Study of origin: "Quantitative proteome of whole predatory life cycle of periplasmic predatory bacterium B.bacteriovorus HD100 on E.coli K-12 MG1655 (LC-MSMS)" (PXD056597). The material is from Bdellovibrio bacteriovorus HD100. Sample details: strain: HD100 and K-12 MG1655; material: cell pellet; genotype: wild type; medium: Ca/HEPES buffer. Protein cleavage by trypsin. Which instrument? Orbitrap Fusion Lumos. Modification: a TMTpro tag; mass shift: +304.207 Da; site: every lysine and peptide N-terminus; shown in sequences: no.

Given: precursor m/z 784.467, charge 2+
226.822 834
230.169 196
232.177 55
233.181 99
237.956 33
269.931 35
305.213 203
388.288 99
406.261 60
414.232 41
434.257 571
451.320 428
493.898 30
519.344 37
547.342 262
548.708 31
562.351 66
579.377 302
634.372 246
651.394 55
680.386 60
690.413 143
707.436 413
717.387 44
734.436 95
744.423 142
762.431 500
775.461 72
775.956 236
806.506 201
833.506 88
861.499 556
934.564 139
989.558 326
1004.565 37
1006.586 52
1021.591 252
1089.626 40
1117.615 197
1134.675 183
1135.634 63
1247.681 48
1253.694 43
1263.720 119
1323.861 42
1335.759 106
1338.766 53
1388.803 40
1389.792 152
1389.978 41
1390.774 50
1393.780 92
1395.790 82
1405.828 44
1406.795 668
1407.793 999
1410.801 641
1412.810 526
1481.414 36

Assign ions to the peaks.
305.213 whole tag, 406.261 a(1)+, 434.257 b(1)+, 451.320 y(1)+, 519.344 a(2)+, 547.342 b(2)+, 562.351 y(2)-NH3+, 579.377 y(2)+, 634.372 b(3)+, 690.413 y(3)-NH3+, 707.436 y(3)+, 734.436 a(4)+, 744.423 b(4)-H2O+, 762.431 b(4)+, 775.461 precursor-H2O++, 775.956 precursor-NH3++, 806.506 y(4)+, 833.506 a(5)+, 861.499 b(5)+, 934.564 y(5)+, 989.558 b(6)+, 1004.565 y(6)-NH3+, 1021.591 y(6)+, 1089.626 a(7)+, 1117.615 b(7)+, 1134.675 y(7)+

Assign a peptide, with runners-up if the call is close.
ELSQVQQK
Confidence in the match: near certain

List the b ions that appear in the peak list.
b1, b2, b3, b4, b5, b6 and b7.

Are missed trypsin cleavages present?
Count: 0.

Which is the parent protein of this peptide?
UvrABC system protein A (uvrA, Q6MRC9), residues 879 to 886.